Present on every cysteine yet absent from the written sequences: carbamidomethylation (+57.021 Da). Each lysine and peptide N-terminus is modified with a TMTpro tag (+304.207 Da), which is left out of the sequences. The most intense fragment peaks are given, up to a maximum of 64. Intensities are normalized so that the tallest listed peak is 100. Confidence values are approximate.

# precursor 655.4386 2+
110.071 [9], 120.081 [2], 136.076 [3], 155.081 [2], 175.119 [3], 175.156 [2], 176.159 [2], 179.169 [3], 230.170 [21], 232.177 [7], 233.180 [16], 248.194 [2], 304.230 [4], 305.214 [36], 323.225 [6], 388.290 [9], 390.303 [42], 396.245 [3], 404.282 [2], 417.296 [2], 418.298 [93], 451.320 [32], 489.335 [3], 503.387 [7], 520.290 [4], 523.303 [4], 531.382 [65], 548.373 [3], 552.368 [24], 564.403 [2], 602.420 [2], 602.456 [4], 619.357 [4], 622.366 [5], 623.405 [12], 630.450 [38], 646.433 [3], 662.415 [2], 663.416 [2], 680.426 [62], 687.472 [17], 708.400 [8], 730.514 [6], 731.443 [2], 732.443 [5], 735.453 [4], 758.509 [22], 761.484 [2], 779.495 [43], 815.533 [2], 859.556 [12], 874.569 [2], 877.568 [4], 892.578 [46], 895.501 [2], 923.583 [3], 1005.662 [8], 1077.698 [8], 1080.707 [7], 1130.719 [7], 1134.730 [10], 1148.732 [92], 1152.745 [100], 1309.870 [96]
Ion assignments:
  451.320 y1
  552.368 y2
  623.405 y3
  680.426 y4
  779.495 y5
  892.578 y6
  418.298 b1
  531.382 b2
  630.450 b3
  687.472 b4
  758.509 b5
  859.556 b6
  662.415 y4-18
  761.484 y5-18
  874.569 y6-18
  390.303 a1
  503.387 a2
  602.456 a3
  730.514 a5
  646.433 precursor-18^2
  1309.870 precursor
  305.214 intact tag
Best candidate: IIVGATK (0.99)
Monoisotopic mass: 1308.8626 Da
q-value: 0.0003
Taxon: Rattus norvegicus
Neutral mass: 1308.863 Da
Residues the ladder does not order: none

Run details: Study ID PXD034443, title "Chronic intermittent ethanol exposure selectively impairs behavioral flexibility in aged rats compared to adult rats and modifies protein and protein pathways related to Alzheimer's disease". Taxonomy: Rattus norvegicus. Protein digestion was performed with trypsin. Instrument of acquisition: Q Exactive HF.